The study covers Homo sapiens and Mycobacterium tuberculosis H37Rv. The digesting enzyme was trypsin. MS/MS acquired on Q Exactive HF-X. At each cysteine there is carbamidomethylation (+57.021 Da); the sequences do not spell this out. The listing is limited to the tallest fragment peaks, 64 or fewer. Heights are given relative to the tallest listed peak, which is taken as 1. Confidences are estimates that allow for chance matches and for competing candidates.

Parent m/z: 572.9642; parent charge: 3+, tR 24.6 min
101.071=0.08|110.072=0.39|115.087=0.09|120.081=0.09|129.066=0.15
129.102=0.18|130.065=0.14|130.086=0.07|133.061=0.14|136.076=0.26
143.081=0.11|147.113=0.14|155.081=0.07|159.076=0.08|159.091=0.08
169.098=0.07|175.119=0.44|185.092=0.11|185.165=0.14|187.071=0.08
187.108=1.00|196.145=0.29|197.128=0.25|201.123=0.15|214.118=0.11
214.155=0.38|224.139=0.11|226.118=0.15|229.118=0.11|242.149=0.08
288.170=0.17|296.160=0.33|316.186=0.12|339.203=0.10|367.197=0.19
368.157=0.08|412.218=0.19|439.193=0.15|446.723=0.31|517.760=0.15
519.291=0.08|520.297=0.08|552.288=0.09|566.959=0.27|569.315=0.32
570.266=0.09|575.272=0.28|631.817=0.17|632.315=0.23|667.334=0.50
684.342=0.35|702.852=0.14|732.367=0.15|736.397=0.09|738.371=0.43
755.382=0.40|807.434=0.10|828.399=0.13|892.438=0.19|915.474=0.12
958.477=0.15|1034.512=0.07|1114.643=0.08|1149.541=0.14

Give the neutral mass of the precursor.
1715.871 Da; that is (m/z − 1.00728) times 3.

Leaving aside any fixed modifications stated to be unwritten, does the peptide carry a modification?
Yes. To be listed: deamidation on N12.

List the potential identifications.
QIAAALDAAHAN[+0.9840]GVTHR (99%)

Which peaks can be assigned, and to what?
a(1)	101.07
imm(H)	110.07
int(AA-CO)	115.09
int(AA)	143.08
int(DA-CO)	159.08
y(1)	175.12
int(DA)	187.07
int(VT)	201.12
int(AAA)	214.12
a(2)	214.16
b(2)-H2O	224.14
int(LD)	229.12
b(2)	242.15
b(3)-NH3	296.16
b(4)-NH3	367.20
y(8)²⁺	446.72
y(10)²⁺	517.76
y(5)-NH3	552.29
p-H2O³⁺	566.96
y(5)	569.32
y(11)²⁺	575.27
y(12)²⁺	631.82
y(12)²⁺ isotope	632.32
y(13)²⁺	667.33
y(6)	684.34
y(14)²⁺	702.85
b(8)-H2O	736.40
y(15)²⁺	738.37
y(7)	755.38
b(9)-H2O	807.43
y(8)	892.44
y(10)	1034.51
y(11)	1149.54

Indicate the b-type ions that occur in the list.
b2.